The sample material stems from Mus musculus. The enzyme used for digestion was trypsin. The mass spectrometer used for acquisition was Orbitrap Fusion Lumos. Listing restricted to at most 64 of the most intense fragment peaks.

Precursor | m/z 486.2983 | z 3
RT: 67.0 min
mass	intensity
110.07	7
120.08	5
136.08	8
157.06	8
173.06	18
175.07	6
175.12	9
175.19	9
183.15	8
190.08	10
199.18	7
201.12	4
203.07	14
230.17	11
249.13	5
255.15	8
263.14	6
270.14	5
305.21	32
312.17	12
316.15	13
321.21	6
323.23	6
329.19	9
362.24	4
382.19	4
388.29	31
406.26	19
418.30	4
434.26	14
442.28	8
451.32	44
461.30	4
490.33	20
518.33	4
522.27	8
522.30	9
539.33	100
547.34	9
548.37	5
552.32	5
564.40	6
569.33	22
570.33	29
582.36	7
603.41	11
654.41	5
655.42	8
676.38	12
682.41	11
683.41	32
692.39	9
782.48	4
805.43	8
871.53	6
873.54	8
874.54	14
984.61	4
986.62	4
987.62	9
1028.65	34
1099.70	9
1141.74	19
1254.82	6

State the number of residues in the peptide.
The peptide has 11 residues.

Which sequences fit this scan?
SDLLGK[+304.2071]PLGPR, 99%

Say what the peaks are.
175.07 a2; 175.12 y1; 203.07 b2; 255.15 y2-17; 305.21 intact tag; 312.17 y3-17; 316.15 b3; 329.19 y3; 442.28 y4; 522.30 y5-17; 539.33 y5; 603.41 int. LGK[+304.2071]; 1028.65 y7; 1141.74 y8; 1254.82 y9

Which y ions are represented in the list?
y1, y3, y4, y5, y7, y8 and y9.

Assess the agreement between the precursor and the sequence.
-0.2 ppm, based on a calculated m/z of 486.2984.

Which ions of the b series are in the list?
b2 and b3.

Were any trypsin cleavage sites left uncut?
None were missed.